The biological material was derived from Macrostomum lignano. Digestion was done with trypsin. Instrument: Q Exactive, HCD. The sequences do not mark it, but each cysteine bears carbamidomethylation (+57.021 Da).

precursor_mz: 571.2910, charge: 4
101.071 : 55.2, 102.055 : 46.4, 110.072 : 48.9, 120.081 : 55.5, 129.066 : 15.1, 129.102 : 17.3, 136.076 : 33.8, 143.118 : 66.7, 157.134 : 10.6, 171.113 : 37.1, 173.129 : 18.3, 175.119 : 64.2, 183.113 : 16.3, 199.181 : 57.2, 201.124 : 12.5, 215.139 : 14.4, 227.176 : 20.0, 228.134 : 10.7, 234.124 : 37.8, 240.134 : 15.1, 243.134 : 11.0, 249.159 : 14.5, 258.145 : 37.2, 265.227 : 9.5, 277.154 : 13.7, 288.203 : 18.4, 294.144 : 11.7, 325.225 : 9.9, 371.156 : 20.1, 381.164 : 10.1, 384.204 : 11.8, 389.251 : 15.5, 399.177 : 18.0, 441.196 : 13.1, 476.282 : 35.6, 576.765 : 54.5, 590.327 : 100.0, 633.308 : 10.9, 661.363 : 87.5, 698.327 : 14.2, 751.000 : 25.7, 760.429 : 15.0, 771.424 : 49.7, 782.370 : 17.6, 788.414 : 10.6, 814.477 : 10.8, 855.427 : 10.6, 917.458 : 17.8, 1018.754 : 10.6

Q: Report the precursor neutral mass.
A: Computed: 2281.135 Da. Method: (m/z − 1.00728) × 4.

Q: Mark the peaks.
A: Q immonium at 101.071; E immonium at 102.055; H immonium at 110.072; F immonium at 120.081; int VA-CO at 143.118; int VA at 171.113; y_1 at 175.119; int TI at 215.139; int QV at 228.134; a_2 at 234.124; int LE at 243.134; y_2 at 288.203; int PSAD at 371.156; b_3-H2O at 381.164; int HFV at 384.204; y_3 at 389.251; b_3 at 399.177; y_4 at 476.282; b_10²⁺ at 576.765; y_5 at 590.327; b_11²⁺ at 633.308; y_6 at 661.363; y_7 at 760.429; b_6 at 782.370

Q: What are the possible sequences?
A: NFHFVHPSADLEQVANSTIR, very strong, 99%

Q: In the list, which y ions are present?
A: y1, y2, y3, y4, y5, y6 and y7.

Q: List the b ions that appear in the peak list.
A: b3, b6, b10 and b11.